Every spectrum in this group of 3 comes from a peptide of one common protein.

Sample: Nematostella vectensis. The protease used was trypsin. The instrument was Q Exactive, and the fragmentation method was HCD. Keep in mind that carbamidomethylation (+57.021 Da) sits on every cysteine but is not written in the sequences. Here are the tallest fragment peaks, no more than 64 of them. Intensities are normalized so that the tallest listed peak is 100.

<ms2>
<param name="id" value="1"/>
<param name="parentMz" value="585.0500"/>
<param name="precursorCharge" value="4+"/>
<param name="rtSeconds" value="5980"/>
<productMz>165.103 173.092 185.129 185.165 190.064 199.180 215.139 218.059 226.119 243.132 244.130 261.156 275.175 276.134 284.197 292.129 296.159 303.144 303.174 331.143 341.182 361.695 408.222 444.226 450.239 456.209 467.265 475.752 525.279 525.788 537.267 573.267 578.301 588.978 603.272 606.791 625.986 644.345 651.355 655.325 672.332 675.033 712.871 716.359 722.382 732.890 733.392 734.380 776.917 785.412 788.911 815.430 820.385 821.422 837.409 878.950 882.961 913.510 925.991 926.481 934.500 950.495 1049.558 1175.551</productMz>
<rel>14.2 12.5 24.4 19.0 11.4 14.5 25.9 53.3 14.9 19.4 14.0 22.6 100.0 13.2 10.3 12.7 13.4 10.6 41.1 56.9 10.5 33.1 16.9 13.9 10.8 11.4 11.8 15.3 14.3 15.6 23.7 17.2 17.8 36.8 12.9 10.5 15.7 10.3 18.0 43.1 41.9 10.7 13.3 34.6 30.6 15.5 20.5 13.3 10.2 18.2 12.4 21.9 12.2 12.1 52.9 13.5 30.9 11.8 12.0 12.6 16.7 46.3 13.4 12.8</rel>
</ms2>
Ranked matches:
1. CGILEPDKDFLVLDGKEFNK (0.99)
Peak annotations: b3 at 331.143 | b2 at 218.059 | y7 at 837.409 | y8 at 950.495 | y15 3+ at 588.978 | internal PDKDFL at 716.359 | y6 2+ at 361.695 | y15 2+ at 882.961 | y6 at 722.382 | internal LE-CO at 215.139 | y4 at 537.267 | y2 at 261.156 | internal LE at 243.132 | b5 at 573.267 | y3 at 408.222 | y8 2+ at 475.752 | y9 2+ at 525.279 | y2-NH3 at 244.130 | b4 at 444.226 | y9 at 1049.558 | y12 2+ at 712.871 | b10 at 1175.551 | y7-NH3 at 820.385 | a2 at 190.064 | internal PDKD at 456.209 | a3 at 303.144 | internal PDK at 341.182 | internal GIL at 284.197 | y13 2+ at 776.917

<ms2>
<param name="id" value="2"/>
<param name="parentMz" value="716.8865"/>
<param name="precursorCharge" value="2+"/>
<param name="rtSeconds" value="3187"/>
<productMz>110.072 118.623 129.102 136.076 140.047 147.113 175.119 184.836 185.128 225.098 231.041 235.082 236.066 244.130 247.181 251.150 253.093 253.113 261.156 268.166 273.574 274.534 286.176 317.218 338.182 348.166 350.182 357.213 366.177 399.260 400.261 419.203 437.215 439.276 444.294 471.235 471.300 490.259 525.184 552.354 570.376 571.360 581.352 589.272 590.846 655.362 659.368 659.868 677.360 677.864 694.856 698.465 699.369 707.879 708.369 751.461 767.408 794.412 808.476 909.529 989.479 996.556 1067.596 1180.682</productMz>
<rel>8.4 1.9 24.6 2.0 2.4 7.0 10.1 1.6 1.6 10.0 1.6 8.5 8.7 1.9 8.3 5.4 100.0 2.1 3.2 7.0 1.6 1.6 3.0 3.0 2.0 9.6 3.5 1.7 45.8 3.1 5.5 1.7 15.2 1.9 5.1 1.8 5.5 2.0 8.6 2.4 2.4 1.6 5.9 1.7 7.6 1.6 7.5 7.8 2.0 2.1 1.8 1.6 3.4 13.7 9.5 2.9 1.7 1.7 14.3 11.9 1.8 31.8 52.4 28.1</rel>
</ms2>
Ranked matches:
1. DHLASTGGLHGLVR (0.99)
Peak annotations: b2 at 253.093 | y11 at 1067.596 | b3 at 366.177 | y10 at 996.556 | y12 at 1180.682 | b4 at 437.215 | y8 at 808.476 | precursor-H2O 2+ at 707.879 | y9 at 909.529 | y1 at 175.119 | a2 at 225.098 | b3-H2O at 348.166 | precursor-NH3 2+ at 708.369 | b2-H2O at 235.082 | imm. H at 110.072 | y13 2+ M+1 at 659.868 | y12 2+ at 590.846 | y13 2+ at 659.368 | y5 at 581.352 | internal HL at 251.150 | y4 at 444.294 | y7 at 751.461 | a3 at 338.182 | b10 at 989.479 | b4-H2O at 419.203 | internal LA at 185.128

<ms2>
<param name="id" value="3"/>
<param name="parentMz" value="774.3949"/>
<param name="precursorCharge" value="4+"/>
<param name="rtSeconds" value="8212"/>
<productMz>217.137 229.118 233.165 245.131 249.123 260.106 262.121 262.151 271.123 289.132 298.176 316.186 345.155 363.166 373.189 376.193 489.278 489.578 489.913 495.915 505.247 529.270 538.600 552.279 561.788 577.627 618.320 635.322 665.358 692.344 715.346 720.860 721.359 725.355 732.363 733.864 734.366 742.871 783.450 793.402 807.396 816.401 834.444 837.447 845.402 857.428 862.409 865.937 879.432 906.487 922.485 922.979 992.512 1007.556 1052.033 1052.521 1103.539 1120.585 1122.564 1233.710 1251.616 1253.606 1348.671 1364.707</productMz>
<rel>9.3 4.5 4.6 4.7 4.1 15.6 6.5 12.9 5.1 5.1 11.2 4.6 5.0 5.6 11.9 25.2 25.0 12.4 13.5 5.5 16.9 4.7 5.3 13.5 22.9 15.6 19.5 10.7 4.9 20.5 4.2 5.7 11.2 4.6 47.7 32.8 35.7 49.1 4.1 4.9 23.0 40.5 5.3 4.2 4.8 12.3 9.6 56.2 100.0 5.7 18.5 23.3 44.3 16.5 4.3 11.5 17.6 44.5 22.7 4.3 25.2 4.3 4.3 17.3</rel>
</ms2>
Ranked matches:
1. CKPTQHSAVIFNTFVLMQLFNEINSR (0.99)
Peak annotations: y7 at 879.432 | b15 2+ at 865.937 | b13 2+ at 742.871 | y6 at 732.363 | y9 at 1120.585 | y8 at 992.512 | b14 2+ at 816.401 | b13-H2O 2+ M+1 at 734.366 | b13-H2O 2+ at 733.864 | y3 at 376.193 | y10 at 1251.616 | y4 at 489.278 | b16 2+ M+1 at 922.979 | b14-H2O 2+ at 807.396 | b10 2+ at 561.788 | b10 at 1122.564 | b12 2+ at 692.344 | y5 at 618.320 | b16 2+ at 922.485 | y9-NH3 at 1103.539 | y11 at 1364.707 | b9 2+ at 505.247 | internal MQ at 260.106 | b15 3+ at 577.627 | y9-NH3 2+ at 552.279 | y2 at 262.151 | b15-NH3 2+ at 857.428 | internal LMQ at 373.189 | b11 2+ at 635.322 | y7-NH3 at 862.409 | internal LM-CO at 217.137 | internal FN at 262.121 | internal FNT at 363.166 | b2 at 289.132 | b2-H2O at 271.123 | internal FNT-H2O at 345.155 | internal LM at 245.131 | b18 2+ at 1052.033 | internal TF at 249.123

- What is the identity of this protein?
  Cation-transporting P-type ATPase N-terminal domain-containing protein (NEMVEDRAFT_v1g166011, A7S3I0).

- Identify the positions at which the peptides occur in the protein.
  DHLASTGGLHGLVR (48-61), CGILEPDKDFLVLDGKEFNK (696-715), CKPTQHSAVIFNTFVLMQLFNEINSR (940-965).

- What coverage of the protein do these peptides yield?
  Sequence coverage is 5% (60 of 1124 residues).